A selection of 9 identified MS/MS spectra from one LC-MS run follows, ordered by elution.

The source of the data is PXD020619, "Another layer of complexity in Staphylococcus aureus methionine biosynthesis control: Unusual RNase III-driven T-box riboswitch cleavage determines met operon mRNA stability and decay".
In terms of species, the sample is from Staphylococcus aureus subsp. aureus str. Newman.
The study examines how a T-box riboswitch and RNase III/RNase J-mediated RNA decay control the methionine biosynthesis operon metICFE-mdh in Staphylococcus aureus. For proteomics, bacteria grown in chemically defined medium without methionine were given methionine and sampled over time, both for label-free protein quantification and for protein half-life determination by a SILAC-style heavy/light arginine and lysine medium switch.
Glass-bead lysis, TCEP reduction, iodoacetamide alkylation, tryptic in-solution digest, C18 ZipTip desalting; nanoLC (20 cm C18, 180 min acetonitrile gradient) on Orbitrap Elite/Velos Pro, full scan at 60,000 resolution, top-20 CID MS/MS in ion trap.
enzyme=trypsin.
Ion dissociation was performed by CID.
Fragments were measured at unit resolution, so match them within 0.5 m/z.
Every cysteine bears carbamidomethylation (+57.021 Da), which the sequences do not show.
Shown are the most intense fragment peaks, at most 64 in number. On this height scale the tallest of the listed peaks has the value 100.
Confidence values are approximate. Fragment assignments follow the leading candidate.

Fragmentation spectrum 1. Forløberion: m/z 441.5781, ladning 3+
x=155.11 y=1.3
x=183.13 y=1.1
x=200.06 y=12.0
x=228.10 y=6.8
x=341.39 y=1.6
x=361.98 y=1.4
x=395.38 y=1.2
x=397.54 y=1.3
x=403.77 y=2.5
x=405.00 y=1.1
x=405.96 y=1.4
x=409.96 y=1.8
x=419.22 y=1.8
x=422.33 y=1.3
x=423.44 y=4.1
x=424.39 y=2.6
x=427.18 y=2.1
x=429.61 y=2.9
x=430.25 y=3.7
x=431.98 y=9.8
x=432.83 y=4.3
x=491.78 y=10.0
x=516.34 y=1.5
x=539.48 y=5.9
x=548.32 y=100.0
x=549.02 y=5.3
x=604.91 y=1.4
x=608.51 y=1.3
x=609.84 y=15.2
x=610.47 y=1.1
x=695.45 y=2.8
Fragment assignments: 491.78: y10^2, 548.32: y11^2 +I, 403.77: y12^3 +I, 228.10: b2 +NI, 539.48: y11-H2O^2, 200.06: a2 or y2-H2O
Peptide: NIINHSQAGAVAK
Chance of being right: 0.90
Chemical formula: C56H95N19O18 | Order not fixed by the main ion series: N4-K13

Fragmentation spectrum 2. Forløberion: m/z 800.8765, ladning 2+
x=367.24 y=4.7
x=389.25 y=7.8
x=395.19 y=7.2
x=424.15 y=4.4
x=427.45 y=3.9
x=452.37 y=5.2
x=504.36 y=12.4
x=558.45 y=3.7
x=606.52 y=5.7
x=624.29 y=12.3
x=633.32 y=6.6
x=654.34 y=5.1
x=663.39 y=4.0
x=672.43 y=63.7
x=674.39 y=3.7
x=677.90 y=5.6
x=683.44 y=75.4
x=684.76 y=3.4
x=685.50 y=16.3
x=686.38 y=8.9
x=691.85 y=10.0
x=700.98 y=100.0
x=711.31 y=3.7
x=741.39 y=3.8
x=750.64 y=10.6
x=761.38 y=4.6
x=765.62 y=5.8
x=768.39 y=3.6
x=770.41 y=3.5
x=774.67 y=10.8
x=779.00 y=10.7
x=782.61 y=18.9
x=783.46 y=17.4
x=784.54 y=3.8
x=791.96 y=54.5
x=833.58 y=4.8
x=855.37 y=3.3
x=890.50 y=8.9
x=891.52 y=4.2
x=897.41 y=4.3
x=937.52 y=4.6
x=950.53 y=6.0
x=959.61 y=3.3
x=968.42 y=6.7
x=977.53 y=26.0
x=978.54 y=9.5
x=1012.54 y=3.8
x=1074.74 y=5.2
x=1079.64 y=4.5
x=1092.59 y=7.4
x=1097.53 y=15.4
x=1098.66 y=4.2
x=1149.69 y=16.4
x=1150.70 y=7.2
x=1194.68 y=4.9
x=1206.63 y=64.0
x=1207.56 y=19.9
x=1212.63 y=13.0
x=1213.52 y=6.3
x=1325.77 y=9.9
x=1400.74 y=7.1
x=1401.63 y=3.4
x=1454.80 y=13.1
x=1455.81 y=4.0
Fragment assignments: 389.25: y3 +LEK, 504.36: y4 +D, 633.32: y5 +E, 833.58: y7 +SI, 890.50: y8 +G, 977.53: y9 +S, 1092.59: y10 +D, 1149.69: y11 +G, 1206.63: y12 +G, 672.43: y13^2 +H, 1400.74: y14 +G, 700.98: y14^2, 750.64: y15^2 +V, 395.19: b4, 452.37: b5 +G, 624.29: b7 +GD, 711.31: b8 +S, 768.39: b9 +G, 855.37: b10 +S, 968.42: b11 +I, 1097.53: b12 +E, 1212.63: b13 +D, 1325.77: b14 +L, 1454.80: b15 +E, 959.61: y9-H2O, 691.85: y14-H2O^2, 950.53: b11-H2O, 1079.64: b12-H2O, 1194.68: b13-H2O, 367.24: a4, 791.96: prec-H2O^2, 891.52: y8 iso1, 978.54: y9 iso1, 1098.66: b12 iso1, 1150.70: y11 iso1, 1207.56: y12 iso1, 1213.52: b13 iso1, 1401.63: y14 iso1, 1455.81: b15 iso1
Peptide: TVGHGGDSGSIEDLEK
Chance of being right: 0.99
Chemical formula: C65H105N19O28 | Protein match: Putative formate dehydrogenase SAV2309 (SAV2309, Q931G2) | Order not fixed by the main ion series: none

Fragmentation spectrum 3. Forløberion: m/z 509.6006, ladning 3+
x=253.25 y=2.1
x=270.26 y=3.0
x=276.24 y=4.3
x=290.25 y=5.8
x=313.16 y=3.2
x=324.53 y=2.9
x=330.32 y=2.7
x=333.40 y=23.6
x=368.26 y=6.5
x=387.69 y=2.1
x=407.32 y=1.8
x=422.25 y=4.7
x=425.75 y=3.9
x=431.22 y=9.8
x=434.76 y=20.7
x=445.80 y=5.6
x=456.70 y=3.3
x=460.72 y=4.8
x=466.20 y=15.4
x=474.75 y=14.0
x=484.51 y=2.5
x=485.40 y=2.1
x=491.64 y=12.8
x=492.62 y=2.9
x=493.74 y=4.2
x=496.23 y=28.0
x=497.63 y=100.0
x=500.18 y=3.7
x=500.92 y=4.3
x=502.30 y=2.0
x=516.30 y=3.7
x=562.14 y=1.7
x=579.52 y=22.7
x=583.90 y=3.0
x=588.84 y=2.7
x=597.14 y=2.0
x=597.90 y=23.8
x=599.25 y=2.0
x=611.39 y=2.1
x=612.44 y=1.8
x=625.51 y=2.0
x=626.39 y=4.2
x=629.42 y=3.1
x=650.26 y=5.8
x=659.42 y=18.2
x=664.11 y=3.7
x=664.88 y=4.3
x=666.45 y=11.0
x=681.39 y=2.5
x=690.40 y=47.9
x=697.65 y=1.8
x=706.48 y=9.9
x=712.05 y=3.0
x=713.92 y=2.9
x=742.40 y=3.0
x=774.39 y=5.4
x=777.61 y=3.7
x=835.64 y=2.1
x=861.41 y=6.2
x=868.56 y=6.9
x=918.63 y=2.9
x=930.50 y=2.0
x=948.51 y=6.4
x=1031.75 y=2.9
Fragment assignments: 276.24: y2 +KE, 333.40: y3 +G, 496.23: y4 +Y, 659.42: y5 +Y, 774.39: y6 +D, 387.69: y6^2, 861.41: y7 +S, 431.22: y7^2, 948.51: y8 +S, 474.75: y8^2, 629.42: y11^2 +PVI, 270.26: b2 +IR, 579.52: b5 +PVI, 666.45: b6 +S, 868.56: b8 +SD, 434.76: b8^2, 1031.75: b9 +Y, 516.30: b9^2, 597.90: b10^2 +Y, 626.39: b11^2 +G, 690.40: b12^2 +K, 253.25: b2-NH3
Peptide: IRPVISSDYYGKE
Chance of being right: 0.99
Chemical formula: C69H107N17O22 | Protein match: DNA-directed RNA polymerase subunit omega (rpoZ, P66725) | Order not fixed by the main ion series: I1-R2, P3-I5

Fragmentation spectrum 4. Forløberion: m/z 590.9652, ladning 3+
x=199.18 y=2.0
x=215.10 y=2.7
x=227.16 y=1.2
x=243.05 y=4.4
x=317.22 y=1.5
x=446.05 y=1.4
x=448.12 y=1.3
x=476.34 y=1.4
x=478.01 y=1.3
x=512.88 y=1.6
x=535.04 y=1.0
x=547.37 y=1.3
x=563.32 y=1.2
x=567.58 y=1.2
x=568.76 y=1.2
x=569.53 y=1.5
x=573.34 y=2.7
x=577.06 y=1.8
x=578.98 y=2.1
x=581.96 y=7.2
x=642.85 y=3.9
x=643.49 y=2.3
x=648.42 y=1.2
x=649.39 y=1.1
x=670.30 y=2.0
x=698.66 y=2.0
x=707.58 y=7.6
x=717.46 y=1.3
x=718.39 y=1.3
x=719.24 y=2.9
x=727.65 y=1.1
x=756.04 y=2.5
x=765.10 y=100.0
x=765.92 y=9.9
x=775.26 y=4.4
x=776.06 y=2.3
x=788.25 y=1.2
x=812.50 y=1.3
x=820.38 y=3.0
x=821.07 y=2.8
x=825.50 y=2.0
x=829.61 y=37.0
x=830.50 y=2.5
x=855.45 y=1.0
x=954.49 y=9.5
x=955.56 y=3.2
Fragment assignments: 642.85: y11^2, 707.58: y12^2 +E, 765.10: y13^2 +D, 829.61: y14^2 +E, 243.05: b2 +IE, 670.30: b11^2, 820.38: y14-H2O^2, 215.10: a2
Peptide: IEDELFETAKYDGIK
Chance of being right: 0.90
Also possible: IEDELYETAKFDGIK (0.10)
Chemical formula: C80H123N17O28 | Protein match: Enolase (eno, A6QF85) | Order not fixed by the main ion series: L5-Y11, D12-K15

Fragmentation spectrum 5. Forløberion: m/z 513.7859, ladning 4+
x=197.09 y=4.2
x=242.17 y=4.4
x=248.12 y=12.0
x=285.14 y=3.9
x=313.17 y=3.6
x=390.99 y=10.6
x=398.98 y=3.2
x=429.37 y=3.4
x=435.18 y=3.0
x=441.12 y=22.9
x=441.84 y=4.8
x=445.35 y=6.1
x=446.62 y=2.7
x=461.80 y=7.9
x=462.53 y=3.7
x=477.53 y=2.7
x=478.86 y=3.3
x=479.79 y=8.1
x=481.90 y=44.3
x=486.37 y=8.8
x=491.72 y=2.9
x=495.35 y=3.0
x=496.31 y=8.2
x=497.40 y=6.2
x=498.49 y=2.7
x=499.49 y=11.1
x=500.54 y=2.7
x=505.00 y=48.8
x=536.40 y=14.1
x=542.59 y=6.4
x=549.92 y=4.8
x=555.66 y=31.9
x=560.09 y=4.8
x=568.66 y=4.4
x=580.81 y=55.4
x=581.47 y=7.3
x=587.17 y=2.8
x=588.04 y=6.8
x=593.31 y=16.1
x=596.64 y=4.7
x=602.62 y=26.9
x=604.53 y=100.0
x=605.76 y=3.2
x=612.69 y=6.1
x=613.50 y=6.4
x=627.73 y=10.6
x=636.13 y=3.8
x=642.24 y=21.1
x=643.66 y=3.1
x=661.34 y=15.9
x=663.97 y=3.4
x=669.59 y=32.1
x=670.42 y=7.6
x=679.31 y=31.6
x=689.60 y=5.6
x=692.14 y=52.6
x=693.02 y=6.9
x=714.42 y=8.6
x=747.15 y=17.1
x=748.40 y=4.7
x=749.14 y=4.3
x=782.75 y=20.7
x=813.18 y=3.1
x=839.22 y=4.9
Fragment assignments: 248.12: y2 +TK, 390.99: y10^3, 692.14: y12^2 +PD, 499.49: y13^3 +I, 813.18: y14^2 +E, 580.81: y15^3 +D, 604.53: y16^3 +A, 661.34: y18^3 +GL, 242.17: b3 +AGL, 313.17: b4 +A, 602.62: b17^3, 642.24: y17^3 or a7
Peptide: AGLADEIPDIKIEVPKDTK
Chance of being right: 0.99
Chemical formula: C91H154N22O31 | Protein match: Arginine--tRNA ligase (argS, A6QER9) | Order not fixed by the main ion series: G2-L3, P8-D9, I10-D17, T18-K19

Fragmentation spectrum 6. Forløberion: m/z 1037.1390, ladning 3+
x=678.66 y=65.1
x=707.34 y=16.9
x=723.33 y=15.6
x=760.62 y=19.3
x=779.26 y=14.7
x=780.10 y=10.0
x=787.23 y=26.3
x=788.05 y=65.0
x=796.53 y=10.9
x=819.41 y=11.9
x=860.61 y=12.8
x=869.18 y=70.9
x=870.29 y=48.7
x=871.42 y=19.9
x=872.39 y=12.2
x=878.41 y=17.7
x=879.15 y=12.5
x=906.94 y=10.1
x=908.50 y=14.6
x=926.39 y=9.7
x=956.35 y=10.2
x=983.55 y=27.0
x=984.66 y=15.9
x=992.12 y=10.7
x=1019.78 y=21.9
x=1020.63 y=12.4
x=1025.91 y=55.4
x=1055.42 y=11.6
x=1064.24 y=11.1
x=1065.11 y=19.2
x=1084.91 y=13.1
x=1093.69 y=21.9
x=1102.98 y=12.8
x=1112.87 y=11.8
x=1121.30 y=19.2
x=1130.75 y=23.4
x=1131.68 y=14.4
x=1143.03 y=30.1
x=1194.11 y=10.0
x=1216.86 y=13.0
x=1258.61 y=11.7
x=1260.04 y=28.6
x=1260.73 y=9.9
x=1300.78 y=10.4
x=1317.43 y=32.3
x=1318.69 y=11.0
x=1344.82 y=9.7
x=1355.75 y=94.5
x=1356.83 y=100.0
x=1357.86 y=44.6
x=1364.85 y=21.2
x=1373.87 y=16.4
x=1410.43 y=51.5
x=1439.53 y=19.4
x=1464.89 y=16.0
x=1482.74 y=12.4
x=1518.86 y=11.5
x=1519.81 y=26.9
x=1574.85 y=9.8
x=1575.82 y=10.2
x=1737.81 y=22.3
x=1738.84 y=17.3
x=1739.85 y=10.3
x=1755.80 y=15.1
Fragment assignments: 707.34: y6, 983.55: y8 +LY, 1130.75: y9 +F, 1258.61: y10 +Q, 1355.75: y11 +P, 678.66: y11^2, 1518.86: y12 +Y, 1143.03: y19^2, 1260.04: y21^2 +SF, 796.53: b14^2, 926.39: b16^2 +YP, 1064.24: b18^2 +QF, 908.50: b8-NH3, 869.18: b15-H2O^2, 984.66: y8 iso1, 1131.68: y9 iso1, 1356.83: y11 iso1
Peptide: QYGENSFVGHSQQEYPQFLYENVMSK
Chance of being right: 0.90
Chemical formula: C139H197N35O45S | Protein match: Penicillin binding protein 2 (pbpB, A0A0H3KCS5) | Order not fixed by the main ion series: Q1-N5, S6-F7, V8-E14, L19-Y20, E21-K26

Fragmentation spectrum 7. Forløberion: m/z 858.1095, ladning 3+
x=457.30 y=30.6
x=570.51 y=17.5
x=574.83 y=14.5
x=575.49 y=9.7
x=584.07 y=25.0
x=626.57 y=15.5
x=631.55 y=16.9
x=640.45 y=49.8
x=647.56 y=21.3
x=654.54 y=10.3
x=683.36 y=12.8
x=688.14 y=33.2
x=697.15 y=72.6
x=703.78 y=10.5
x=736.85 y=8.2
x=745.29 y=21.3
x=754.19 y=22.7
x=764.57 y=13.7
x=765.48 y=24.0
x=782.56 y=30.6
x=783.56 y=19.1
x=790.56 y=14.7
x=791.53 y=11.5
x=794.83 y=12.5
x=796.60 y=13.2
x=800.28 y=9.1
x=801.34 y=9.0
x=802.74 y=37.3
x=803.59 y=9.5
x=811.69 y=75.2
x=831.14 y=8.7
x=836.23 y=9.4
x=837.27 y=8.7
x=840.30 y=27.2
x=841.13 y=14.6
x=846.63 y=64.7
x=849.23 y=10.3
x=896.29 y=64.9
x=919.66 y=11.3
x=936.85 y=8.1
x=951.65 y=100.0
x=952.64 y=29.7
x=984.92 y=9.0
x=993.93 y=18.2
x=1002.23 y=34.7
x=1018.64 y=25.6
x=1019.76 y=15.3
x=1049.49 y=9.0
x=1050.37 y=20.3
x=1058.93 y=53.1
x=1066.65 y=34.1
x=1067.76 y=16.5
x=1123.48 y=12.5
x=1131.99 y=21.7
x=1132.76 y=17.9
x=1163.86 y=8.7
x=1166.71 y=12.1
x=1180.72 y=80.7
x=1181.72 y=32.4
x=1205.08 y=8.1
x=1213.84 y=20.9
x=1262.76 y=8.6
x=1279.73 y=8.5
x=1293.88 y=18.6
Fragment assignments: 457.30: y3 +FYK, 570.51: y4 +I, 951.65: y8, 1066.65: y9 +D, 1180.72: y10 +N, 1293.88: y11 +L, 647.56: y11^2, 896.29: y16^2, 654.54: b5, 782.56: b6 +Q, 1166.71: b10, 584.07: b10^2, 1279.73: b11 +L, 640.45: b11^2, 697.15: b12^2 +L, 754.19: b13^2 +N, 811.69: b14^2 +D, 1002.23: b18^2, 1058.93: b19^2 +I, 765.48: b6-NH3, 631.55: b11-H2O^2, 688.14: b12-H2O^2, 802.74: b14-H2O^2, 1213.84: b21^2 or y21-H2O^2, 783.56: b6 iso1, 952.64: y8 iso1, 1067.76: y9 iso1, 1181.72: y10 iso1
Peptide: QQFHIQPETGLLNDPNGLIFYK
Chance of being right: 0.99
Chemical formula: C119H178N30O34 | Protein match: Sucrose-6-phosphate hydrolase (scrB, A0A0H3K9M9) | Order not fixed by the main ion series: Q1-I5, P7-G10, P15-L18, F20-K22

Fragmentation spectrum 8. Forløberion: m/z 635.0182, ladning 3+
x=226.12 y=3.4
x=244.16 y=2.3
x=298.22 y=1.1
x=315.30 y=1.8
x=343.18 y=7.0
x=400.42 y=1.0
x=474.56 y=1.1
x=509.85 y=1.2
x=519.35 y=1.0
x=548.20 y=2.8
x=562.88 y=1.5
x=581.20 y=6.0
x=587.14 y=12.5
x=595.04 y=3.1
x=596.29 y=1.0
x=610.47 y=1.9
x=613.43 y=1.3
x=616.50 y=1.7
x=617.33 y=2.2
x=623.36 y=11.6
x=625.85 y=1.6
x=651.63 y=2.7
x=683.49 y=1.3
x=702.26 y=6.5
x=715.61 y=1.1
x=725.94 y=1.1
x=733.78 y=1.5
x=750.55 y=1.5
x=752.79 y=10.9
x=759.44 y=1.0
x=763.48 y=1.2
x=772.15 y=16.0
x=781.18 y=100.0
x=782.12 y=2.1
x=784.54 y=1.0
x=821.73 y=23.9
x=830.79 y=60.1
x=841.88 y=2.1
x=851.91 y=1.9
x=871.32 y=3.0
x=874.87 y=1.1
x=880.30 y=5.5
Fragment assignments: 595.04: y11^2, 651.63: y12^2 +L, 702.26: y13^2 +T, 752.79: y14^2 +T, 781.18: y15^2 +G, 830.79: y16^2 +V, 880.30: y17^2 +V, 587.14: y17^3, 244.16: b3 +GSV, 343.18: b4 +V, 772.15: y15-H2O^2, 821.73: y16-H2O^2, 226.12: b3-H2O
Peptide: GSVVGTTLVAETVKDLEGK
Chance of being right: 0.90
Chemical formula: C82H143N21O30 | Protein match: Pyruvate kinase (pyk, Q99TG5) | Order not fixed by the main ion series: G1-S2, V9-K19

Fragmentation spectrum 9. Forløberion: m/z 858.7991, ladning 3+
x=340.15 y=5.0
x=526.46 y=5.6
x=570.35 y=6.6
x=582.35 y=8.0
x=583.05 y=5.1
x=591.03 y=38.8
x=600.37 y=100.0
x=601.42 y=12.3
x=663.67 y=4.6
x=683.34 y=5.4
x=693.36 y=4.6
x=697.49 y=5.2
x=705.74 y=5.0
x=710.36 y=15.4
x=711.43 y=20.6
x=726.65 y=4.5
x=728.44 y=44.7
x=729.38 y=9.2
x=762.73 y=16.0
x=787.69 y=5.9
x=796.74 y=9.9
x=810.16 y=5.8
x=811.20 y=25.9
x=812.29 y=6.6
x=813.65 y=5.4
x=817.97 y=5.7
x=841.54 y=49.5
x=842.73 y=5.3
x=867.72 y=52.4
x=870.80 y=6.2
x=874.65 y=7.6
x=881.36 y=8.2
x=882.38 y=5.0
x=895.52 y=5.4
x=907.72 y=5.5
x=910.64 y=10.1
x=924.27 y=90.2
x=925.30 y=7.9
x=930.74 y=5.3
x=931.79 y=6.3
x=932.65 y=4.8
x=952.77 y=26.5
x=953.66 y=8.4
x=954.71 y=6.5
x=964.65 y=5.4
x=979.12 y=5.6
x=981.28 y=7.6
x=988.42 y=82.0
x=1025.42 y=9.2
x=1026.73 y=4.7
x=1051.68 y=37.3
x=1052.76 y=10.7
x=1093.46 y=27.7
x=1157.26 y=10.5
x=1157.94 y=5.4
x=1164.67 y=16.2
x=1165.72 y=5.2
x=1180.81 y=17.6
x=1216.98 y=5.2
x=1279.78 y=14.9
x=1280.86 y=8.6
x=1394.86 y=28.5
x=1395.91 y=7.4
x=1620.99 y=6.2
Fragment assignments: 600.37: y5, 728.44: y6 +Q, 841.54: y7 +I, 1180.81: y10 +PEL, 591.03: y10^2, 762.73: y13^2 +LDD, 1216.98: y21^2, 952.77: b9, 1051.68: b10 +V, 526.46: b10^2, 1164.67: b11 +L, 583.05: b11^2, 1279.78: b12 +D, 1394.86: b13 +D, 1620.99: b15 +PE, 811.20: b15^2, 867.72: b16^2 +L, 924.27: b17^2 +I, 988.42: b18^2 +Q, 1093.46: b20^2 +PI, 1157.26: b21^2 +Q, 582.35: y5-H2O, 710.36: y6-H2O, 711.43: y6-NH3, 979.12: b18-H2O^2, 601.42: y5 iso1, 729.38: y6 iso1, 842.73: y7 iso1, 953.66: b9 iso1, 1052.76: b10 iso1, 1165.72: b11 iso1, 1280.86: b12 iso1, 1395.91: b13 iso1
Peptide: AAIFDAHLLVLDDPELIQPIQDK
Chance of being right: 0.99
Chemical formula: C118H188N28O36 | Order not fixed by the main ion series: I3-L9, P14-E15, P19-I20, D22-K23